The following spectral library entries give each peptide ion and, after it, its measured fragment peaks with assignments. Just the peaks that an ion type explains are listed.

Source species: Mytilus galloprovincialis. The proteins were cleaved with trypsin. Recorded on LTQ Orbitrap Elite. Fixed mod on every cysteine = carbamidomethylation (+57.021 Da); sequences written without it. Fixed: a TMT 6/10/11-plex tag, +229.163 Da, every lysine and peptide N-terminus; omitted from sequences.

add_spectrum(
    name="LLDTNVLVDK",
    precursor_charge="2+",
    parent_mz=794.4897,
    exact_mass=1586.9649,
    peak_list={230.171: (999, "intact tag"), 315.259: (264, "a1"), 343.254: (382, "b1"), 376.276: (526, "y1"), 456.339: (115, "b2"), 491.303: (131, "y2"), 571.365: (516, "b3"), 590.372: (181, "y3"), 672.411: (114, "b4"), 703.456: (293, "y4"), 786.457: (388, "b5"), 885.525: (330, "b6"), 998.609: (342, "b7"), 1017.613: (237, "y7"), 1132.639: (215, "y8"), 1245.718: (101, "y9")}
)
Confidence: 99%

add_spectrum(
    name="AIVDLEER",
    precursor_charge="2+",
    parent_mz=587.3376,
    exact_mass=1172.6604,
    peak_list={102.054: (210, "immonium E"), 158.093: (202, "y1-NH3"), 175.119: (677, "y1"), 230.170: (413, "intact tag"), 301.207: (176, "b1"), 304.162: (378, "y2"), 414.292: (313, "b2"), 513.361: (191, "b3"), 546.287: (518, "y4"), 628.386: (999, "b4"), 741.471: (510, "b5"), 870.514: (201, "b6"), 873.468: (266, "y7")}
)
Confidence: 99%